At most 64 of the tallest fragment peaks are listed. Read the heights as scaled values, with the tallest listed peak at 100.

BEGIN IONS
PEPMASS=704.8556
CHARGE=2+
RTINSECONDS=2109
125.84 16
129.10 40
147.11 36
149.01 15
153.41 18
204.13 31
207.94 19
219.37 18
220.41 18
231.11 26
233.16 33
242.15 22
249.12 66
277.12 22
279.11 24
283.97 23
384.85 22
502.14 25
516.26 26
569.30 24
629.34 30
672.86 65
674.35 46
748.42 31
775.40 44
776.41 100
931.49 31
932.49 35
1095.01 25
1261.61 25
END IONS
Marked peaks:
147.11 → y1 +K
204.13 → y2 +G
516.26 → b4
629.34 → b5 +L
776.41 → b6 +F
129.10 → y1-H2O
569.30 → y6-CH4SO
748.42 → a6
672.86 → precursor-CH4SO++
ID: RMIDLFPM[Oxidation]ANGK
Probability: 90%
Precursor error: -2.6 ppm
Share of listed intensity explained: 40%
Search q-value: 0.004
Species: Flavobacterium johnsoniae
Order not fixed by the main ion series: R1-D4, P7-N10

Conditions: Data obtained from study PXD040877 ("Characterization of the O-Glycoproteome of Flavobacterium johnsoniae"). The sample analysed here came from Flavobacterium johnsoniae UW101. Recorded for this sample: strain: UW101; extract: SDS-PAGE gel bands, trypsin digest. The peptides come from proteins digested with trypsin. Source instrument: Orbitrap Fusion Lumos.